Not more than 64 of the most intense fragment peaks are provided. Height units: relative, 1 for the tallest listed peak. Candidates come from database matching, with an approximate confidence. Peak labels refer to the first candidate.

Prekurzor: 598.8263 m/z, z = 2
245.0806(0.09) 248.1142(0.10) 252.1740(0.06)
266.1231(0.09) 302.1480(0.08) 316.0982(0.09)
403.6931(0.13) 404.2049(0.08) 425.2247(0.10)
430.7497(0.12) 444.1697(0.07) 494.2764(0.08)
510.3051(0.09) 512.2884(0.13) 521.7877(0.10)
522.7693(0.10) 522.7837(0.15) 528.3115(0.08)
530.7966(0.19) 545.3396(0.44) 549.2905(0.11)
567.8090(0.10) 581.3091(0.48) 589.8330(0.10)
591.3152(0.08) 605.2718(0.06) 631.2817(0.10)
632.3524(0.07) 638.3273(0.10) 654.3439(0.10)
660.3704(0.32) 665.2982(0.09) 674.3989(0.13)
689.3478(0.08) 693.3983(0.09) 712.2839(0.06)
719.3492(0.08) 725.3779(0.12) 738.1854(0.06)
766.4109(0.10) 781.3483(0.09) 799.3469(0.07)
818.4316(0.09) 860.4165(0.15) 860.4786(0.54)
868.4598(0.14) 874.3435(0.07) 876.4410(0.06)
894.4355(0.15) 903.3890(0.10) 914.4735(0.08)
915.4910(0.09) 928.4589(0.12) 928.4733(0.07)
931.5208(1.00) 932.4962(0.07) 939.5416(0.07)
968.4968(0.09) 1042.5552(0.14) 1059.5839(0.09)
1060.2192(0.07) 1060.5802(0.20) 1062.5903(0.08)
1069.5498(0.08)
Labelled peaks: y4 (545.3396); y5 (660.3704); y7 (860.4786); y7^2 (430.7497); y8 (931.5208); y9 (1059.5839); b2 (266.1231); b7 (781.3483); b8 (894.4355); y4-NH3 (528.3115); y9-NH3 (1042.5552); y9-NH3^2 (521.7877); b2-H2O (248.1142)
First choice: HQASIN[+0.9840]ELKR [near certain]
Mods: deamidation on N6; Chemical formula: C50H85N17O17; Share of listed intensity explained: 38%; Bond coverage: 7 of 9; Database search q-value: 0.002; From protein: Band 4.1-like protein 1 (EPB41L1, Q9H4G0); Location: 507-516

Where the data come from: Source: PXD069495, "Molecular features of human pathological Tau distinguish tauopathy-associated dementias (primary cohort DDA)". Origin (species): Homo sapiens. Sample details: material: cerebral cortex; clinical group: chronic traumatic encephalopathy; extract: sarkosyl-insoluble fraction. enzyme=trypsin. Mass spectrometer: timsTOF Pro.